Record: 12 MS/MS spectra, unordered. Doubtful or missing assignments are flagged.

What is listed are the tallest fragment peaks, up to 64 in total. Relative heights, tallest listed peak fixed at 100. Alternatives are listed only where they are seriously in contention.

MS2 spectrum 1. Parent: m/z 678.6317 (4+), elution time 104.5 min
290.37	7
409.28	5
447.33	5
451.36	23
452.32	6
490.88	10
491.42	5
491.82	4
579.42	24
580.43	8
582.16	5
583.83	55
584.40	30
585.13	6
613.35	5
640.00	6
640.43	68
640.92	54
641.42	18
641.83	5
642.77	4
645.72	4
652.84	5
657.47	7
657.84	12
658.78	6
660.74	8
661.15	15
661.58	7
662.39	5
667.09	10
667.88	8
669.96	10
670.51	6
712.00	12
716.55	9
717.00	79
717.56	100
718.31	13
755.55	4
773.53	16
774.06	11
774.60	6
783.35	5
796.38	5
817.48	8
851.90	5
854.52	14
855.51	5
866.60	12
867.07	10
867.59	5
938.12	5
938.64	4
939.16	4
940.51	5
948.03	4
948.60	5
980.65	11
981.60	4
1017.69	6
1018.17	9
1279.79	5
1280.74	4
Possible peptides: {"[TMTpro]-AAPC[Carbamidomethyl]IYWLPLTDSQIVQK[TMTpro]": 0.90}
Precursor mass error: -1.3 ppm
Fragment matches: {"290.37": "y2²⁺", "447.33": "b2", "451.36": "y1", "452.32": "y1 M+1", "490.88": "b6²⁺", "579.42": "y2", "580.43": "y2 M+1", "583.83": "b7²⁺", "640.43": "b8²⁺", "717.00": "y10²⁺", "773.53": "y11²⁺ or y4-H2O", "817.48": "b5", "866.60": "y12²⁺", "948.03": "y13²⁺", "980.65": "b6", "981.60": "b6 M+1", "1017.69": "b15²⁺", "1279.79": "b8", "1280.74": "b8 M+1"}

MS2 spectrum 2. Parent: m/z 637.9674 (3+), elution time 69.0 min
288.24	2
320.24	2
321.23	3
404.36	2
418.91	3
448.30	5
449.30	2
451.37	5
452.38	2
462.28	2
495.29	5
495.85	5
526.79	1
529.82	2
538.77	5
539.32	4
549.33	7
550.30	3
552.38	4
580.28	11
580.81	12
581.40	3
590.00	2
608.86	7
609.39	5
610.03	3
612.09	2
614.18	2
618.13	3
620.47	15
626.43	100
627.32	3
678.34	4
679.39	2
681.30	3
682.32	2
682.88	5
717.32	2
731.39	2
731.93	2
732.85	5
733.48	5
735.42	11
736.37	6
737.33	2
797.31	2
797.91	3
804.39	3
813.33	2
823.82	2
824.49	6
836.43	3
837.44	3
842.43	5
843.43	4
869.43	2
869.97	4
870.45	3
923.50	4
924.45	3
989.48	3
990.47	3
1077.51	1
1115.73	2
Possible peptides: {"[TMTpro]-VYC[Carbamidomethyl]DFSTGETC[Carbamidomethyl]IR": 0.90}
Precursor mass error: -1.2 ppm
Fragment matches: {"288.24": "y2", "404.36": "b1", "418.91": "y7²⁺", "448.30": "y3", "449.30": "y3 M+1", "462.28": "y8²⁺", "538.77": "b6²⁺", "549.33": "y4", "550.30": "y4 M+1", "580.28": "b7-H2O²⁺", "678.34": "y5", "679.39": "y5 M+1", "732.85": "b10²⁺", "735.42": "y6", "736.37": "y6 M+1", "824.49": "b4-H2O", "836.43": "y7", "842.43": "b4", "869.43": "b12²⁺", "923.50": "y8", "989.48": "b5", "990.47": "b5 M+1"}

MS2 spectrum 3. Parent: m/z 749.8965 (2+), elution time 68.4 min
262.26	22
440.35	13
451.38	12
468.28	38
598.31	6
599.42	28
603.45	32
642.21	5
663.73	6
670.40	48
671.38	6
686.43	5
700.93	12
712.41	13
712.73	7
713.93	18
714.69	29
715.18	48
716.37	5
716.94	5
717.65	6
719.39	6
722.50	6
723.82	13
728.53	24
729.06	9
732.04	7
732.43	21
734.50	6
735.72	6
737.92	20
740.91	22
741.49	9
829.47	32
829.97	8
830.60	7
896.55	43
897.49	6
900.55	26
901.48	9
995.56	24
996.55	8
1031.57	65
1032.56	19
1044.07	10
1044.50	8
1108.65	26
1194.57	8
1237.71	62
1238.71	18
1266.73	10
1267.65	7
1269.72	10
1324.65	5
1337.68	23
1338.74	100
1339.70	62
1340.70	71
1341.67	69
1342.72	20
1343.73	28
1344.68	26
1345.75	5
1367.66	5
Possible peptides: {"[TMTpro]-YMAPEVLESR": 0.99}
Precursor mass error: -2.5 ppm
Fragment matches: {"262.26": "y2", "440.35": "a1", "468.28": "b1", "599.42": "b2", "603.45": "y5", "670.40": "b3", "671.38": "b3 M+1", "732.43": "y6", "740.91": "p-H2O²⁺", "829.47": "y7", "896.55": "b5", "897.49": "b5 M+1", "900.55": "y8", "901.48": "y8 M+1", "995.56": "b6", "996.55": "b6 M+1", "1031.57": "y9", "1032.56": "y9 M+1", "1108.65": "b7", "1237.71": "b8", "1238.71": "b8 M+1", "1324.65": "b9"}

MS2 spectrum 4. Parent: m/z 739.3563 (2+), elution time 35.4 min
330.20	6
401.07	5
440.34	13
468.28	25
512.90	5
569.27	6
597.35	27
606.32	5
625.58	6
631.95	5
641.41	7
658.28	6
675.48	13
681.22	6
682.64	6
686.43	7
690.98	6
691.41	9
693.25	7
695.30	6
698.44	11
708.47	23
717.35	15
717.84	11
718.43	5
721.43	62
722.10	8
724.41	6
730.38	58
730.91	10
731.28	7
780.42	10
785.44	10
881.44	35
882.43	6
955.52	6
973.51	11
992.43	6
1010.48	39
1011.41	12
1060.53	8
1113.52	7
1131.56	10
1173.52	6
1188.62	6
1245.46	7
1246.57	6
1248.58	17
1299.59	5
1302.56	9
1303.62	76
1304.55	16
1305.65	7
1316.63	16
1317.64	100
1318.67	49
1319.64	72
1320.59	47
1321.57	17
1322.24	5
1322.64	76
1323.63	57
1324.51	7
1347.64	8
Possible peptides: {"[TMTpro]-YETSSTSAGDR": 0.99}
Precursor mass error: -2.5 ppm
Fragment matches: {"330.20": "y3-NH3", "440.34": "a1", "468.28": "b1", "569.27": "a2", "597.35": "b2", "606.32": "y6", "693.25": "y7", "698.44": "b3", "730.38": "p-H2O²⁺", "780.42": "y8", "785.44": "b4", "881.44": "y9", "882.43": "y9 M+1", "955.52": "b6-H2O", "973.51": "b6", "992.43": "y10-H2O", "1010.48": "y10", "1011.41": "y10 M+1", "1060.53": "b7", "1113.52": "b8-H2O", "1131.56": "b8", "1188.62": "b9", "1303.62": "b10", "1304.55": "b10 M+1"}

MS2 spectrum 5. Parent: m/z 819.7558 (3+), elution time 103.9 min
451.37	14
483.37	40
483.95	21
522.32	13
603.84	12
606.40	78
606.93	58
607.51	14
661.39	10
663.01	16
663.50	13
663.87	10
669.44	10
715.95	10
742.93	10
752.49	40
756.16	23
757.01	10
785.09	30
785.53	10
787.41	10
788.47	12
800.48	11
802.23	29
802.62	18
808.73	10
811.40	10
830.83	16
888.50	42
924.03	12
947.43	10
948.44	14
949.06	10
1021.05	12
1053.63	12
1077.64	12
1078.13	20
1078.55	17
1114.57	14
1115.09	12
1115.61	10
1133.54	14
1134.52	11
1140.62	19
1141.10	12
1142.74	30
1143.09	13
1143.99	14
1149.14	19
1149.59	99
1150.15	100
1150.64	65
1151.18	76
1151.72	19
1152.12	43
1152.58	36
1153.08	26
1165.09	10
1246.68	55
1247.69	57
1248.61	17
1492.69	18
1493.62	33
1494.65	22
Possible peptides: {"[TMTpro]-IK[TMTpro]DMDLWEQQEEER": 0.90}
Precursor mass error: -1.9 ppm
Fragment matches: {"483.37": "b3²⁺", "606.40": "b5²⁺", "663.01": "b6²⁺", "756.16": "b7²⁺", "947.43": "y7", "1077.64": "b12²⁺", "1133.54": "y8", "1134.52": "y8 M+1", "1246.68": "y9", "1492.69": "y11"}

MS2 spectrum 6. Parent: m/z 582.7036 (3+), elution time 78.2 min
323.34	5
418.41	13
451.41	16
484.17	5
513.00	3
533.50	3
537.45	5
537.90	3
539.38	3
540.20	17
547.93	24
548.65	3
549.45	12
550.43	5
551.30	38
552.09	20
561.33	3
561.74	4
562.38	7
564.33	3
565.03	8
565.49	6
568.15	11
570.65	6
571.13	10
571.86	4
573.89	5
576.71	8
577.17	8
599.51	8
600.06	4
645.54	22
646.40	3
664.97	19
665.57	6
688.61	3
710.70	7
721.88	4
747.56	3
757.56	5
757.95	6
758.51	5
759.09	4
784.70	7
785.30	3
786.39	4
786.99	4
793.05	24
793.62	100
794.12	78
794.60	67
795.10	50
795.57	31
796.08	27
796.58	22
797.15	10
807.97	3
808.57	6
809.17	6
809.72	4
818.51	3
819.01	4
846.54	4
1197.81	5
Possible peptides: {"[TMTpro]-IMPTVVRPPK[TMTpro]": 0.99}
Precursor mass error: +0.4 ppm
Fragment matches: {"323.34": "y3²⁺", "418.41": "b1", "451.41": "y1", "549.45": "b2", "550.43": "b2 M+1", "551.30": "y7²⁺ or b7²⁺", "576.71": "p-H2O³⁺", "599.51": "y8²⁺", "645.54": "y3", "664.97": "y9²⁺", "747.56": "b4", "846.54": "b5", "1197.81": "y8"}

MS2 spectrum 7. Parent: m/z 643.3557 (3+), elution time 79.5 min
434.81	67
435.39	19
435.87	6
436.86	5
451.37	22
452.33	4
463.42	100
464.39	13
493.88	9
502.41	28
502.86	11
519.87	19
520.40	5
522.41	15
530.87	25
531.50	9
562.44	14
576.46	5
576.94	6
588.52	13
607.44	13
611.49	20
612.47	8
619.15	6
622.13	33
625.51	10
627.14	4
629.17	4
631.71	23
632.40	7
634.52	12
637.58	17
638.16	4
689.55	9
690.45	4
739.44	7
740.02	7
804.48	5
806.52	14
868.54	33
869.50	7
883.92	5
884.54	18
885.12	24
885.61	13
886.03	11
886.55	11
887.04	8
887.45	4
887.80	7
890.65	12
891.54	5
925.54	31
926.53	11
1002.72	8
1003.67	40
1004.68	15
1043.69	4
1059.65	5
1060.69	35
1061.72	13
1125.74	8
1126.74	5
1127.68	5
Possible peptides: {"[TMTpro]-ASLLSNLGPC[Carbamidomethyl]C[Carbamidomethyl]K[TMTpro]": 0.99}
Precursor mass error: -3.3 ppm
Fragment matches: {"434.81": "y4²⁺", "435.39": "a2", "451.37": "y1", "452.33": "y1 M+1", "463.42": "b2 or y5²⁺", "502.41": "b7²⁺", "519.87": "y6²⁺", "530.87": "b8²⁺", "576.46": "b3", "576.94": "y7²⁺", "611.49": "y2", "612.47": "y2 M+1", "637.58": "p-H2O³⁺", "689.55": "b4", "690.45": "b4 M+1", "739.44": "b11²⁺", "868.54": "y4", "869.50": "y4 M+1", "890.65": "b6", "891.54": "b6 M+1", "925.54": "y5", "926.53": "y5 M+1", "1003.67": "b7", "1004.68": "b7 M+1", "1043.69": "b8-NH3", "1060.69": "b8", "1061.72": "b8 M+1"}

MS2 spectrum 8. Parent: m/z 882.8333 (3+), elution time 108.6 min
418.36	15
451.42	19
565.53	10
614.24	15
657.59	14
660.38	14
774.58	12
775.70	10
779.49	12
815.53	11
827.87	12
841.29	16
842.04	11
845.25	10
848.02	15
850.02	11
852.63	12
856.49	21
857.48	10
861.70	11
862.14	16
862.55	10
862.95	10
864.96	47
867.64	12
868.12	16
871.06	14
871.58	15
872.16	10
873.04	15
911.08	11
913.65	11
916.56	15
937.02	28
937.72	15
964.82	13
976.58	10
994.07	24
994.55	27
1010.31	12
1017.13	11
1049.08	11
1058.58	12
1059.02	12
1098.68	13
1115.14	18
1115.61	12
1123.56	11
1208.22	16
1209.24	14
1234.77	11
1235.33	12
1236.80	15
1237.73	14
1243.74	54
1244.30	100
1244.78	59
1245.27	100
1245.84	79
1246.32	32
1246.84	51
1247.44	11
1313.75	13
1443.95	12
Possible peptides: {"[TMTpro]-LINEWSRPIFGLTSNYK[TMTpro]": 0.90}
Precursor mass error: -1.7 ppm
Fragment matches: {"418.36": "b1", "451.42": "y1", "614.24": "y2", "774.58": "b4", "815.53": "y4", "916.56": "y5", "937.02": "y13²⁺", "1017.13": "b15²⁺", "1059.02": "y15²⁺", "1098.68": "b16²⁺", "1115.14": "y16²⁺", "1443.95": "y10"}

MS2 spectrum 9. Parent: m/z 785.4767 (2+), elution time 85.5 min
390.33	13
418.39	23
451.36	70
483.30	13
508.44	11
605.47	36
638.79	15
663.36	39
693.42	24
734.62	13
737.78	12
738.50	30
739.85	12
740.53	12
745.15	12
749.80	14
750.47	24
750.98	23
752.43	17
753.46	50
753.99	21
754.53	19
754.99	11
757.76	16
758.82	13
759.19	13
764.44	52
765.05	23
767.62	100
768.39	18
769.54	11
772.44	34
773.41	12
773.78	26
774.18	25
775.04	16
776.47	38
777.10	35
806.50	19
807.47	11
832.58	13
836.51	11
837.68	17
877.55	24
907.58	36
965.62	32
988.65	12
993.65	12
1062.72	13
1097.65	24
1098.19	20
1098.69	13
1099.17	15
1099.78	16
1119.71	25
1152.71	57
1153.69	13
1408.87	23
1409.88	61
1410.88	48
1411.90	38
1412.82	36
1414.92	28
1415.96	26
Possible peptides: {"[TMTpro]-LFQITPDK[TMTpro]": 0.98}
Precursor mass error: -2.2 ppm
Fragment matches: {"390.33": "a1", "418.39": "b1", "451.36": "y1", "663.36": "y3", "693.42": "b3", "764.44": "y4", "776.47": "p-H2O²⁺", "806.50": "b4", "807.47": "b4 M+1", "877.55": "y5", "907.58": "b5", "1119.71": "b7", "1152.71": "y7", "1153.69": "y7 M+1"}

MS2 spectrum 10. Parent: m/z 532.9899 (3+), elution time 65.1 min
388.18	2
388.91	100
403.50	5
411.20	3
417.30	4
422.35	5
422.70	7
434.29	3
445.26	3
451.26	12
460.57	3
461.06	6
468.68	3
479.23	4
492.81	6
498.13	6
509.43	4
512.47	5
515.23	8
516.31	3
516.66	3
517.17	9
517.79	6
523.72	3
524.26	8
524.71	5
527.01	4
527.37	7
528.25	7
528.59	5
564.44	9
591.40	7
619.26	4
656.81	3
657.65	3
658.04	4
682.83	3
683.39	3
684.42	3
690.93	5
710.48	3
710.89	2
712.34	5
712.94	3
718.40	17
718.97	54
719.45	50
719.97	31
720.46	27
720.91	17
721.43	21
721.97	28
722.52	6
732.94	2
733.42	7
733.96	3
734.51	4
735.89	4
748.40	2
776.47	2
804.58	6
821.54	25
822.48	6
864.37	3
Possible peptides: {"[TMTpro]-C[Carbamidomethyl]VINELLK[TMTpro]": 0.45}
Fragment matches: {"451.26": "y1", "517.17": "y6²⁺ or b6²⁺", "564.44": "y2"}

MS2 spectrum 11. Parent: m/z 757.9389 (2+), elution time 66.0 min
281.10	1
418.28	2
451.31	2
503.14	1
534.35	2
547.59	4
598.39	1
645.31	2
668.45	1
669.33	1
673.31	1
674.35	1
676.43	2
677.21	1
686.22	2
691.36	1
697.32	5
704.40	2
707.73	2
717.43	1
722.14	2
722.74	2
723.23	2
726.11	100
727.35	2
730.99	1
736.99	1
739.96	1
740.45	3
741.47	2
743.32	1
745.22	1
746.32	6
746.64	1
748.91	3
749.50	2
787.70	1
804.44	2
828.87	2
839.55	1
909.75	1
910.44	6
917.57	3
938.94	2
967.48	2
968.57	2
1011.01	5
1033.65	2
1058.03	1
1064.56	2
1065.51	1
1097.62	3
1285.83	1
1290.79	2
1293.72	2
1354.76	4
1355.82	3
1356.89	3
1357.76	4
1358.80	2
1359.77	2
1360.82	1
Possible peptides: {"[TMTpro]-LEEQLM[Oxidation]K[TMTpro]": 0.90}
Precursor mass error: -2.5 ppm
Fragment matches: {"418.28": "b1", "451.31": "y1", "676.43": "b3", "748.91": "p-H2O²⁺", "917.57": "b5", "968.57": "y5", "1097.62": "y6"}

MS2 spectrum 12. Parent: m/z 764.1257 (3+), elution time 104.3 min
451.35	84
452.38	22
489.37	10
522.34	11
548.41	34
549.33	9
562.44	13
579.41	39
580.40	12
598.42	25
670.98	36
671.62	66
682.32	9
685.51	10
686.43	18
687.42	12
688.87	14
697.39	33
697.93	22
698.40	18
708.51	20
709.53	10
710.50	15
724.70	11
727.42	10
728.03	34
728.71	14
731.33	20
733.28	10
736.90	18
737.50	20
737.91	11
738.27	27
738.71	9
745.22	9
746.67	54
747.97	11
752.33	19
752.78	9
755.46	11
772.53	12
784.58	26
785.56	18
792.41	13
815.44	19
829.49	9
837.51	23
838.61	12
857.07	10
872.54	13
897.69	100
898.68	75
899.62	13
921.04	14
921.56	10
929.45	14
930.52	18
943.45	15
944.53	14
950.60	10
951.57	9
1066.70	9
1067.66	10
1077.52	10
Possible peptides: {"[TMTpro]-LAPVVIPAQFLEEQK[TMTpro]": 0.99}
Precursor mass error: -1.8 ppm
Fragment matches: {"451.35": "y1", "452.38": "y1 M+1", "489.37": "b2", "579.41": "y2", "580.40": "y2 M+1", "670.98": "b10²⁺", "685.51": "b4", "697.39": "y9²⁺", "708.51": "y3", "709.53": "y3 M+1", "784.58": "b5", "837.51": "y4", "838.61": "y4 M+1", "897.69": "b6", "950.60": "y5"}

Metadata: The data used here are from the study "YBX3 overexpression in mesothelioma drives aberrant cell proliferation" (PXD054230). Organism(s): Homo sapiens. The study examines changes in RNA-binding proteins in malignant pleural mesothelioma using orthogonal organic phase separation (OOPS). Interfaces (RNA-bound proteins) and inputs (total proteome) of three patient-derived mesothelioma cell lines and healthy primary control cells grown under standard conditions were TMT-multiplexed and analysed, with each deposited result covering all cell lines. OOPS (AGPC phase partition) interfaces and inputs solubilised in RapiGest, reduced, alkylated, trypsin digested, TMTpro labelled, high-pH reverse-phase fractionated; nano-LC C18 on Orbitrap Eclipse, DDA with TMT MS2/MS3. Conditions of this sample: material: cultured cells; extract: OOPS interface (RNA-bound proteins); mixed conditions: mesothelioma patient-derived cell lines 7T, 8T, 13T and healthy primary control cells. The proteins had been digested by trypsin. Fragmentation was carried out by CID. Fragment tolerance: 0.5 m/z.